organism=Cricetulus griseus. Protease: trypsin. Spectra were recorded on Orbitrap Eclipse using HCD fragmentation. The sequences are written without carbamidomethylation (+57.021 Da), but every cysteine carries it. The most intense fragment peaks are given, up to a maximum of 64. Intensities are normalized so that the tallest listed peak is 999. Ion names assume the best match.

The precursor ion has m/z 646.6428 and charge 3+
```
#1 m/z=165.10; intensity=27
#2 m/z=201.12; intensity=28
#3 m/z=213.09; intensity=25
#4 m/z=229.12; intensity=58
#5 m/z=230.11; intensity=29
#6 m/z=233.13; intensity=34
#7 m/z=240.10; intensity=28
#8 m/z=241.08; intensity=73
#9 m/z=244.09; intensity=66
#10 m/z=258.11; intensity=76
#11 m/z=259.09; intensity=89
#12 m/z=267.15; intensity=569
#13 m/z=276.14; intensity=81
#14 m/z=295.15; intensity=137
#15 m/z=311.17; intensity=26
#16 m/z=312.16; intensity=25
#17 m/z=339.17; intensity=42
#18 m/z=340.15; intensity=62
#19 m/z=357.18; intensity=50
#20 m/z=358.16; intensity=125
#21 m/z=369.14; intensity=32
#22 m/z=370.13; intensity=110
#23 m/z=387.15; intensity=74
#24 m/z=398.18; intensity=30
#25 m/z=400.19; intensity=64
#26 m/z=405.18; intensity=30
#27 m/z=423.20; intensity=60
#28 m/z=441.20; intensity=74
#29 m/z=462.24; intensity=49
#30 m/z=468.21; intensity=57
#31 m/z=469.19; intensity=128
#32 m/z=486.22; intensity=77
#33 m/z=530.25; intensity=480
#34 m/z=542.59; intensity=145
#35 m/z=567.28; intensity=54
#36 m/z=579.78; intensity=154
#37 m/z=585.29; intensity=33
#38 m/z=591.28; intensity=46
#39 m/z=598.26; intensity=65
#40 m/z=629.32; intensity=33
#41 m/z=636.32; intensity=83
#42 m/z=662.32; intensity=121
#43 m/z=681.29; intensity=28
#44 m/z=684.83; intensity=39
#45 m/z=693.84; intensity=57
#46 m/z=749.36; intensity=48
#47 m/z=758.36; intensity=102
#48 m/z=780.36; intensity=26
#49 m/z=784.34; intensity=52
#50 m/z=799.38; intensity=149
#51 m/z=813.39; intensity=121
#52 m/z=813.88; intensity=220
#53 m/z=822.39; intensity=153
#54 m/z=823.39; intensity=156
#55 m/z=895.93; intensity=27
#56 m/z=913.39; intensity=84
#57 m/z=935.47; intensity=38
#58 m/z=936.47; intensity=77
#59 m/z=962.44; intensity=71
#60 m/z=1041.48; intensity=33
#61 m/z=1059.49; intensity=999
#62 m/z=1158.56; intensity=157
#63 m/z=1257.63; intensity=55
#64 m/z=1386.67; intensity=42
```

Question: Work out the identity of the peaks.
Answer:
ion	m/z
y3 +WEK	462.24
y4 +E	591.28
y5 +A	662.32
y6 +H	799.38
y6++	400.19
y7 +Y	962.44
y8 +P	1059.49
y8++	530.25
y9 +V	1158.56
y9++	579.78
y10 +V	1257.63
y10++	629.32
y11 +E	1386.67
y11++	693.84
y12++ +E	758.36
y13++ +Q	822.39
y14++ +F	895.93
b2 +FF	295.15
b3 +Q	423.20
b5 +EE	681.29
b6 +V	780.36
y8-H2O	1041.48
y11-H2O++	684.83
y12-H2O++	749.36
y13-H2O++	813.39
y13-NH3++	813.88
a2	267.15
internal EV-CO	201.12
internal EV	229.12
internal QE-CO	230.11
internal QE-H2O	240.10
internal EE-H2O	241.08
internal QE	258.11
internal EE	259.09
internal FQ	276.14
internal EEV-H2O	340.15
internal EEV	358.16
internal QEE-H2O	369.14
internal QEE	387.15
internal PYH	398.18
internal FQE	405.18
internal QEEV	486.22
internal PYHAE	598.26
internal PYHAEW	784.34

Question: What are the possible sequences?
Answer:
* FFQEEVVPYHAEWEK (very strong)

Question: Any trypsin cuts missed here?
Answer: No, none.